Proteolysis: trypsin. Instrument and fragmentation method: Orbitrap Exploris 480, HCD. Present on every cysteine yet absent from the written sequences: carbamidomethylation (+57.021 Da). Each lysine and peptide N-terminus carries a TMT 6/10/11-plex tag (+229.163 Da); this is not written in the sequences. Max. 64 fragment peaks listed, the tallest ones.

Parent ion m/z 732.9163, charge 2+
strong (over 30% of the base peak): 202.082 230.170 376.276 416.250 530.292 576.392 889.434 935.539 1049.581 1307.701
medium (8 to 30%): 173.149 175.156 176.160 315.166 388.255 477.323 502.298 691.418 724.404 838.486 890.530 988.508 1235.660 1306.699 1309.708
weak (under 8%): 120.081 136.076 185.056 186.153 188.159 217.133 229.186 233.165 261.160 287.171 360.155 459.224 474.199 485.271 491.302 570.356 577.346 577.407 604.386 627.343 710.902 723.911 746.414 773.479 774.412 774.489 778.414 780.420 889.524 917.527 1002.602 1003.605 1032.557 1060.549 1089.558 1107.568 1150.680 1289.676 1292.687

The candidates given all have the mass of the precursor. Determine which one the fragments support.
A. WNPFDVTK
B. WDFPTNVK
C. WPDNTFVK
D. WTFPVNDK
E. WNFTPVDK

Option A: WNPFDVTK. b and y ions matched in the spectrum: 14 for A, 4 for B, 4 for C, 5 for D and 8 for E.

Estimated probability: 99%
Interpreted peaks:
imm. F	120.081
intact tag	230.170
int PFD	360.155
y1+	376.276
a1+	388.255
b1+	416.250
int PFDV	459.224
int NPFD	474.199
y2+	477.323
a2+	502.298
b2+	530.292
y3+	576.392
b3+	627.343
y4+	691.418
prec-H2O++	723.911
prec-NH3++	724.404
a4+	746.414
b4+	774.412
y5+	838.486
b5+	889.434
y6-H2O+	917.527
y6+	935.539
b6+	988.508
y7-NH3+	1032.557
y7+	1049.581
b7+	1089.558